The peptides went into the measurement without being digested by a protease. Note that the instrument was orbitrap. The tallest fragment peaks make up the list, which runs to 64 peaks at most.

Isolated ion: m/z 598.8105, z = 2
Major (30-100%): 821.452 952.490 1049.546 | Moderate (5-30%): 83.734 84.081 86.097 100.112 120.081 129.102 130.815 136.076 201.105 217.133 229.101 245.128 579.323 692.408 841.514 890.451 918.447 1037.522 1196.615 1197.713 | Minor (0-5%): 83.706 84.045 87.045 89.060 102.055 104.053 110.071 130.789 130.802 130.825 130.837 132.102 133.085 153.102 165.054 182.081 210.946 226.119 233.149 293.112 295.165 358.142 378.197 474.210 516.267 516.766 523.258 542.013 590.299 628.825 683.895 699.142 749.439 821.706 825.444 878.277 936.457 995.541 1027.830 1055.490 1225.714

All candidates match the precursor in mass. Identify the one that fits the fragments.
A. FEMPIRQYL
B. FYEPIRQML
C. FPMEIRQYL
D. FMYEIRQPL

Option C: FPMEIRQYL. The counts of b and y ions that match are 5 for A, 2 for B, 8 for C and 2 for D.

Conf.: very high, 99%
Interpreted peaks: immonium E-H2O (84.045); immonium L/I (86.097); immonium E (102.055); immonium M (104.053); immonium F (120.081); y1 (132.102); immonium Y (136.076); internal PM-CO (201.105); a2 (217.133); internal PM (229.101); b2 (245.128); y2 (295.165); internal PME (358.142); y8-H2O^2+ (516.267); y8-NH3^2+ (516.766); y4 (579.323); prec-NH3^2+ (590.299); y5 (692.408); y6 (821.452); y7 (952.490); y8 (1049.546); prec (1196.615)